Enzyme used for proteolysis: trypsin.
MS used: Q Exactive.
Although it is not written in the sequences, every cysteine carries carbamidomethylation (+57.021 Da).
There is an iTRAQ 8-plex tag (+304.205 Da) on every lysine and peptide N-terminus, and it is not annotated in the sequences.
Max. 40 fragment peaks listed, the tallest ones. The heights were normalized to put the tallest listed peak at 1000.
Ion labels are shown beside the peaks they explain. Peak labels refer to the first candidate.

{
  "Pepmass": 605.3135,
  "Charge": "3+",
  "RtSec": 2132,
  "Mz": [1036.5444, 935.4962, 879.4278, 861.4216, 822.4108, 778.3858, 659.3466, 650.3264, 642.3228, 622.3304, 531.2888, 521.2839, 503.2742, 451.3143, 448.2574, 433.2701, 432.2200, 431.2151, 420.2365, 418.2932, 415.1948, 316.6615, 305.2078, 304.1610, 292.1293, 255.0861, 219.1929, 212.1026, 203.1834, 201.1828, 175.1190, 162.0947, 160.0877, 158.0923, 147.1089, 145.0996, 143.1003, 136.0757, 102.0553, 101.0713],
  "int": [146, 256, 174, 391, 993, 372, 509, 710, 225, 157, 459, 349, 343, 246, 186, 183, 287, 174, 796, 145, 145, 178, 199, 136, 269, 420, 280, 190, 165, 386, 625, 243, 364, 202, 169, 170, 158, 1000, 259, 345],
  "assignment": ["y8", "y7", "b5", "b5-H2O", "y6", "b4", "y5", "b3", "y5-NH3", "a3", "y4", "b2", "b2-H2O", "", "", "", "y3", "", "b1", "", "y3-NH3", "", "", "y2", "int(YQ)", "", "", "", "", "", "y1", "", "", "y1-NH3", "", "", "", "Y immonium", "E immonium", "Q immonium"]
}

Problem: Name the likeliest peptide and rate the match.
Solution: DTEQTLYQVQER
Posterior probability: 99%

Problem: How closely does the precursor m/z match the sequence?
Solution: Theoretical m/z 605.3126; mass error +1.4 ppm.

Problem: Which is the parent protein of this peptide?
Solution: Laminin subunit beta-2 (LAMB2, P55268), residues 1634 to 1645.

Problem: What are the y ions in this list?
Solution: y1, y2, y3, y4, y5, y6, y7 and y8.

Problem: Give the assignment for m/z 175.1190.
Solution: m/z 175.1190: y1, the last residue (R), charge 1+.